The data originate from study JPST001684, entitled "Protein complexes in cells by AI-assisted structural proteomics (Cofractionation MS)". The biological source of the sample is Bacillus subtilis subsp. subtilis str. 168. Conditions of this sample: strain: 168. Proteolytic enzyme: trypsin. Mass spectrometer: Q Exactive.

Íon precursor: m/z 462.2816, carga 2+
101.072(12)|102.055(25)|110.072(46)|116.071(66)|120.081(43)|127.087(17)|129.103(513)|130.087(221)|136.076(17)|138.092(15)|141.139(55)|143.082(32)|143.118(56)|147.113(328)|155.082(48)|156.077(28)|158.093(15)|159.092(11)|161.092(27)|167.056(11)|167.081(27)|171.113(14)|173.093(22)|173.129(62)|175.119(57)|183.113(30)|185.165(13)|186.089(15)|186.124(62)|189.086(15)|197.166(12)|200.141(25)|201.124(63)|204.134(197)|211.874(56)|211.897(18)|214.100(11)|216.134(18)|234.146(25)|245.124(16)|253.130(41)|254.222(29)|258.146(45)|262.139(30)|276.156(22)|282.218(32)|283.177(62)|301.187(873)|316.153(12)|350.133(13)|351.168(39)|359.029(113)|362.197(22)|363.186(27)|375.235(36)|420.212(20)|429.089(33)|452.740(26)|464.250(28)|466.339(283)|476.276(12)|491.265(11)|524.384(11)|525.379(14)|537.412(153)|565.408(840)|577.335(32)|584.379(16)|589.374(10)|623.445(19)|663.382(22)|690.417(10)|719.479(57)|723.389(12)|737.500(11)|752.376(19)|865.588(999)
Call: KTFSLLSK
Assignment confidence: 45%
Annotated peaks: 120.081 F immonium; 129.103 y1-H2O; 130.087 y1-NH3; 147.113 y1; 216.134 y2-H2O; 234.146 y2; 464.250 b4; 577.335 b5; 690.417 b6